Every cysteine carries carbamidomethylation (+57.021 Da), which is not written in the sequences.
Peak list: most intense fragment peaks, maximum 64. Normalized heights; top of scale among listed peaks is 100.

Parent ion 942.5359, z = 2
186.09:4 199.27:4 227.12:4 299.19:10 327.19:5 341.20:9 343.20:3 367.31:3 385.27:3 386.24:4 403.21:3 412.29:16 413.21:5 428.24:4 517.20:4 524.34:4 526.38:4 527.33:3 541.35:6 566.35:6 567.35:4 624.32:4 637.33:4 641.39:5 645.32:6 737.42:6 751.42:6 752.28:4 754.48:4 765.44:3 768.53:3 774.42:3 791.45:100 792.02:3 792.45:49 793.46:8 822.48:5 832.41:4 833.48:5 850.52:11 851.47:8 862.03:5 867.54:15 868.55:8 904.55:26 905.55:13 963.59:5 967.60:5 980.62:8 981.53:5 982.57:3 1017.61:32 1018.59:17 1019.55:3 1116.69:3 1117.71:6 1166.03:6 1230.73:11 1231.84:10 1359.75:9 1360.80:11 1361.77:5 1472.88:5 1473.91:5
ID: LLNALENVIIPQYQQK
Estimated confidence: 99%
Molecular formula: C86H142N22O25
Precursor mass error: +3.0 ppm
Intensity explained: 63%
Backbone bonds with an ion: 11 of 15
Protein match: A-type ATP synthase subunit D (atpD, A9A2Q8)
Location: 165-180
Organism: Nitrosopumilus maritimus
Precursor neutral mass: 1883.057 Da
Order not shown by the fragments: P11-Q12, Q14-K16
Labelled peaks: 199.27 a2, 227.12 b2, 341.20 b3, 385.27 y3-H2O, 386.24 y3-NH3, 403.21 y3, 412.29 b4, 413.21 b4 iso1, 566.35 y4, 637.33 b6-NH3, 751.42 b7-NH3, 752.28 b7-NH3 iso1, 768.53 b7, 774.42 y6-NH3, 791.45 y6, 850.52 b8-NH3, 867.54 b8, 868.55 b8 iso1, 904.55 y7, 905.55 y7 iso1, 963.59 b9-NH3, 980.62 b9, 981.53 b9 iso1, 1017.61 y8, 1018.59 y8 iso1, 1116.69 y9, 1230.73 y10, 1231.84 y10 iso1, 1359.75 y11, 1472.88 y12, 1473.91 y12 iso1

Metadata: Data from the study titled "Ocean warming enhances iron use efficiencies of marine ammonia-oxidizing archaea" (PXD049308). The analysed material came from Nitrosopumilus maritimus SCM1. Recorded for this sample: strain: SCM1; material: whole cells; medium: trace metal clean medium with 1 mM ammonia. Proteins were proteolysed with trypsin. The mass spectrometer used for acquisition was Orbitrap Fusion. The fragment scans are low resolution (about ±0.5 m/z).